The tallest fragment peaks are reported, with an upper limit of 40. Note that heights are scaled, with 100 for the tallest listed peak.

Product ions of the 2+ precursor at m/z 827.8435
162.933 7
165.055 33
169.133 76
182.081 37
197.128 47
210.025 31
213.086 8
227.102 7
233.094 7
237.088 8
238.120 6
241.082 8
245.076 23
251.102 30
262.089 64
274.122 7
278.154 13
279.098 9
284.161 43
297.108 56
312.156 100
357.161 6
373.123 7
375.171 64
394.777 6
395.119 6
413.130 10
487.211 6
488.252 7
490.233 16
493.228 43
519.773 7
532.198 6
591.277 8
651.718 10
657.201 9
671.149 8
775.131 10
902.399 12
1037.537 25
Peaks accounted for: y1 at 182.081; b2 at 262.089; y2-H2O at 279.098; y2 at 297.108; PVD internal at 312.156; b3-H2O at 357.161; b3 at 375.171; b4 at 488.252; y4 at 493.228
ID: TC(+57.02)LLDEEGDEPVDY
Confidence: 90%
Chemical formula: C69H103N15O30S
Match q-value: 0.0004
Measured neutral mass: 1653.672 Da
Residues whose order the peaks leave open: T1-C2, D5-E10, P11-V12

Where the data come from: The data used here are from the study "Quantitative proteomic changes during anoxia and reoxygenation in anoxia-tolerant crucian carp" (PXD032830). Tissue lysis, acetone precipitation, reduction and alkylation, trypsin digestion, ZipTip C18 cleanup; nano-LC on a 50 cm PepMap C18 column with a Q Exactive, data-dependent top-10 HCD, label-free quantification. The sample: organism: Carassius carassius. Digestion enzyme: trypsin. The data come from Q Exactive.